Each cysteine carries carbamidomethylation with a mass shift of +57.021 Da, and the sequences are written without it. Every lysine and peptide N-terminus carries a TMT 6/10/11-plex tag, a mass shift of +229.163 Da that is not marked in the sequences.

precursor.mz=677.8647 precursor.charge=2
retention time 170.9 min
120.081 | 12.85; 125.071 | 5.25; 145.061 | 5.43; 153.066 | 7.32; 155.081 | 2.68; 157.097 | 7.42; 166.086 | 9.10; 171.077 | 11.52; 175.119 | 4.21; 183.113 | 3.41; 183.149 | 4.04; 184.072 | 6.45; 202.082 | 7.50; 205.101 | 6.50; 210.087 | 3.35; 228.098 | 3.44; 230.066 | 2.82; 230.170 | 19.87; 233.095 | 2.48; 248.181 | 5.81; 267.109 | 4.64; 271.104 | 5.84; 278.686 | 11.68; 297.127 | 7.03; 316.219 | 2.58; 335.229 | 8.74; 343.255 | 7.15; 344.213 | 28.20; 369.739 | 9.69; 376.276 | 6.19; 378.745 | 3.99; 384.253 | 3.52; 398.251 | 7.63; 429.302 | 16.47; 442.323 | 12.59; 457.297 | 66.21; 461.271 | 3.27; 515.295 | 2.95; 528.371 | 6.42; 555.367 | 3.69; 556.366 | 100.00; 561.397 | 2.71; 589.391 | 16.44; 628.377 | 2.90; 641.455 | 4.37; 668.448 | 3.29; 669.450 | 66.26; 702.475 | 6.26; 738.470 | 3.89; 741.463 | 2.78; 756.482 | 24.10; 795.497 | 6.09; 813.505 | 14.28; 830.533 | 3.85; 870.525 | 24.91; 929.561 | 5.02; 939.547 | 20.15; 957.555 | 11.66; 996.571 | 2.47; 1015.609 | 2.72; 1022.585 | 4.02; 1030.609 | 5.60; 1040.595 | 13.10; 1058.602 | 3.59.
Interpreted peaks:
166.086: y1 +F
297.127: y2 +M
344.213: b1 +N
457.297: b2 +I
556.366: b3 +V
669.450: b4 +L
756.482: b5 +S
813.505: b6 +G
870.525: b7 +G
957.555: b8 +S
1058.602: b9 +T
738.470: b5-H2O
795.497: b6-H2O
939.547: b8-H2O
1040.595: b9-H2O
316.219: a1
429.302: a2
528.371: a3
641.455: a4
929.561: a8
1030.609: a9
145.061: int(SG)
184.072: int(SGG-H2O)
202.082: int(SGG)
205.101: int(TM-CO)
233.095: int(TM)
120.081: F immonium
230.170: tag ion
Leading candidate: NIVLSGGSTMF (confidence 99%)
PTMs: only the fixed ones | Calculated monoisotopic mass: 1353.7165 Da | Error: -1.2 ppm | Bond coverage: 10 of 10 | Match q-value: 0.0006 | Protein match: Actin-related protein 3 (ACTR3, P61158) | Residues: 318-328 | Species: Homo sapiens | Stretches of unproven order: none

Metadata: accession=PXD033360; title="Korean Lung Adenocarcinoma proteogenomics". In terms of species, the sample is from Homo sapiens. Recorded for this sample: material: lung tissue; clinical group: never-smoker lung adenocarcinoma without EGFR or ALK alteration; extract: tryptic peptides, high-pH reversed-phase fraction, global proteome; fraction: 15. Enzyme: trypsin. The measurements used Q Exactive as the mass spectrometer and HCD for fragmentation.